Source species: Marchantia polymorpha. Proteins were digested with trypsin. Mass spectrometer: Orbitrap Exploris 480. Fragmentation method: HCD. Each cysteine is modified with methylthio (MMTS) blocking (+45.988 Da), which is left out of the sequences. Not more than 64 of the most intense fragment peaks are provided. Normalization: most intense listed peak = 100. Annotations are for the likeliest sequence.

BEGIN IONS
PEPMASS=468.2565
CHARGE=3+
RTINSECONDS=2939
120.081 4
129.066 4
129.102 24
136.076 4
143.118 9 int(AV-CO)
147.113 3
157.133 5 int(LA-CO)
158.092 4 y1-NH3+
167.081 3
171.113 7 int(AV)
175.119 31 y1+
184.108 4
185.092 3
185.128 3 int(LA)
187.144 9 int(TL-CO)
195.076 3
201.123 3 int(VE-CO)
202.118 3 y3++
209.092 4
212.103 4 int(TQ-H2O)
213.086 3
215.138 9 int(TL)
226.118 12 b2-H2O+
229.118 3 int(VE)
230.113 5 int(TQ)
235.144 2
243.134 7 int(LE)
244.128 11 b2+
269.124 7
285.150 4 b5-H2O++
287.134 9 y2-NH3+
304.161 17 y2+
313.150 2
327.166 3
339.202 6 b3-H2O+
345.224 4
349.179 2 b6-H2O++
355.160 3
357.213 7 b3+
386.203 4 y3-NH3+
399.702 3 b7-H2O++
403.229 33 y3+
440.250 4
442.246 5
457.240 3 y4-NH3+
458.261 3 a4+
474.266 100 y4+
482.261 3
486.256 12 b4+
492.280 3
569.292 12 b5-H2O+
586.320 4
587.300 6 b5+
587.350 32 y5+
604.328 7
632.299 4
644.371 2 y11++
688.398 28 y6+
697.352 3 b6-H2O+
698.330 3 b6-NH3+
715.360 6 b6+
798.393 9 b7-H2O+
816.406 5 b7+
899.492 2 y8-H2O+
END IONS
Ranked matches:
1. DKLETQTLAVER | firm, 99%
Formula: C59H103N17O22; Calculated monoisotopic mass: 1401.7464 Da; Mass error: +0.9 ppm; Backbone bonds with an ion: 11 of 11; Measured neutral mass: 1401.748 Da; Order not fixed by the main ion series: none